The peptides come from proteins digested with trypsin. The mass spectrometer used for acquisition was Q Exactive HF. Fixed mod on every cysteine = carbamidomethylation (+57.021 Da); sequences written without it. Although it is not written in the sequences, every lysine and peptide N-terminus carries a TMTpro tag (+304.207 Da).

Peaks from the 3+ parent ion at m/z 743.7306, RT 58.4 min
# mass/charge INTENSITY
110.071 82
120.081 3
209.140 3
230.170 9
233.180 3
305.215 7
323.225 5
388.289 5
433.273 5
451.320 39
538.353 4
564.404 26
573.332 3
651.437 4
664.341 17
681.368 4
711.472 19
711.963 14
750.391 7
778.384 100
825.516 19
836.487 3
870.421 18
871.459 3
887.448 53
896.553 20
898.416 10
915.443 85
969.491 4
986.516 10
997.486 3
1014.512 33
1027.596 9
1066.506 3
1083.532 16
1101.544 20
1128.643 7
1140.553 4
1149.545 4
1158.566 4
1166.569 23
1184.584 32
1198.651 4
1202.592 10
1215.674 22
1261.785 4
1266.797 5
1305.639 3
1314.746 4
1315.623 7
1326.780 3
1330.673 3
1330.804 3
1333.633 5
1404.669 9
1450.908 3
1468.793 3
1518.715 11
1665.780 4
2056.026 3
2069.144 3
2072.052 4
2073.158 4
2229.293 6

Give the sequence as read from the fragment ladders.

The precursor at m/z 743.7306, charge 3+, has a neutral mass of 2228.170 Da.

y series, reading in from the C-terminus, initial value water plus a proton (19.018):
y1 451.320: +432.302 = K(+304.21)
y2 564.404: +113.084 = L/I
y3 711.472: +147.068 = F
y4 825.516: +114.044 = N
y5 896.553: +71.037 = A
y6 1027.596: +131.043 = M
y7 1128.643: +101.047 = T
y8 1215.674: +87.031 = S
y9 1314.746: +99.072 = V
Spacing between the final y ion and MH+: 914.43 = a stretch that the mass alone does not identify

b ladder (N-terminus first), start = proton (1.007):
b? 433.273: +432.266 = a gap that could be Q, or A + G, after taking off the terminal +304.21
b? 664.341: +231.068 = a gap that could be A + C(+57.02)
b? 778.384: +114.043 = N
b? 915.443: +137.059 = H
b? 1014.512: +99.069 = V
b? 1101.544: +87.032 = S
b? 1202.592: +101.048 = T
b? 1333.633: +131.041 = M
b? 1404.669: +71.036 = A
b? 1518.715: +114.046 = N
b? 1665.780: +147.065 = F
The last b ion falls 545.39 short of MH+ minus water, which corresponds to a gap that could be K(+304.21) + L/I

So far the sequence reads (432.266 Da)(231.068 Da)NHVSTMANFLK, with masses in place of the unread parts. Any L could be I.

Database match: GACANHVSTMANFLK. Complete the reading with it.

Gap 432.266 -> (tmtpro)-GA (432.266)
Gap 231.068 -> C(cam)A (231.068)
Peptide mass: 2228.169 Da (calculated).

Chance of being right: 0.99
Explained peaks: 451.320 is y1, 564.404 is y2, 711.472 is y3, 825.516 is y4, 896.553 is y5, 1027.596 is y6, 1128.643 is y7, 1215.674 is y8, 1314.746 is y9, 433.273 is b2, 664.341 is b4, 778.384 is b5, 915.443 is b6, 1014.512 is b7, 1101.544 is b8, 1202.592 is b9, 1333.633 is b10, 1404.669 is b11, 1518.715 is b12, 1665.780 is b13, 1198.651 is y8-NH3, 898.416 is b6-NH3, 997.486 is b7-NH3, 1083.532 is b8-H2O, 1184.584 is b9-H2O, 1315.623 is b10-H2O, 750.391 is a5, 887.448 is a6, 986.516 is a7, 1305.639 is a10, 110.071 is imm(H), 120.081 is imm(F), 305.215 is cleaved tag